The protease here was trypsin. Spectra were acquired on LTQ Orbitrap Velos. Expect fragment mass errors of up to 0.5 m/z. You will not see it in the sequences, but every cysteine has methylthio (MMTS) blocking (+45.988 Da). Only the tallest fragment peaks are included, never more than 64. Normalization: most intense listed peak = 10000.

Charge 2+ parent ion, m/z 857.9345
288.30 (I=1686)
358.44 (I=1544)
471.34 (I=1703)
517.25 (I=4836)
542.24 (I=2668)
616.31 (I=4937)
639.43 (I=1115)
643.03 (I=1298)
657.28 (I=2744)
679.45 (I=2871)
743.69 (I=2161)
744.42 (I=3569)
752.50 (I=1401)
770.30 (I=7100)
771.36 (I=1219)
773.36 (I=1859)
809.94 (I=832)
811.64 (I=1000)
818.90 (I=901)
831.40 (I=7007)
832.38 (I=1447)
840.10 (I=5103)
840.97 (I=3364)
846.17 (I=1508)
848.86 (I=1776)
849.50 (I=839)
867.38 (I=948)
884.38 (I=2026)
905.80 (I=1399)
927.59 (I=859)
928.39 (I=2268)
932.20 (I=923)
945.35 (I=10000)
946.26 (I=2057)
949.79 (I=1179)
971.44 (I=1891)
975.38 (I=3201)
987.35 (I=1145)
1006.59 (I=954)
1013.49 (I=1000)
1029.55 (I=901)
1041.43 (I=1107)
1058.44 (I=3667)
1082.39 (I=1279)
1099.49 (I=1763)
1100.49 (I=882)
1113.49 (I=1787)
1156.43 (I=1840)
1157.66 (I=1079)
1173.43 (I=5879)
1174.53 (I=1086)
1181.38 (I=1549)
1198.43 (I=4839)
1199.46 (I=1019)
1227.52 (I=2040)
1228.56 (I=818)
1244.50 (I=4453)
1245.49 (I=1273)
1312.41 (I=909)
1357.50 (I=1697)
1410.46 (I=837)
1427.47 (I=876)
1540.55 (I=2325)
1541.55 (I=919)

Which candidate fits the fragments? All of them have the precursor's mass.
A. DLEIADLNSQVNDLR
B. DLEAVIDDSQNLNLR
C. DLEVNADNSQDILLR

A, i.e. DLEIADLNSQVNDLR.

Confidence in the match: confident
Assigned peaks: {"517.25": "y4", "542.24": "b5", "616.31": "y5", "657.28": "b6", "679.45": "y12++", "744.42": "y6", "770.30": "b7", "771.36": "b7 M+1", "831.40": "y7", "832.38": "y7 M+1", "848.86": "prec-H2O++", "867.38": "b8-NH3", "884.38": "b8", "928.39": "y8-NH3", "945.35": "y8", "946.26": "y8 M+1", "971.44": "b9", "1058.44": "y9", "1082.39": "b10-NH3", "1099.49": "b10", "1100.49": "b10 M+1", "1173.43": "y10", "1174.53": "y10 M+1", "1198.43": "b11", "1199.46": "b11 M+1", "1227.52": "y11-NH3", "1228.56": "y11-NH3 M+1", "1244.50": "y11", "1245.49": "y11 M+1", "1427.47": "b13"}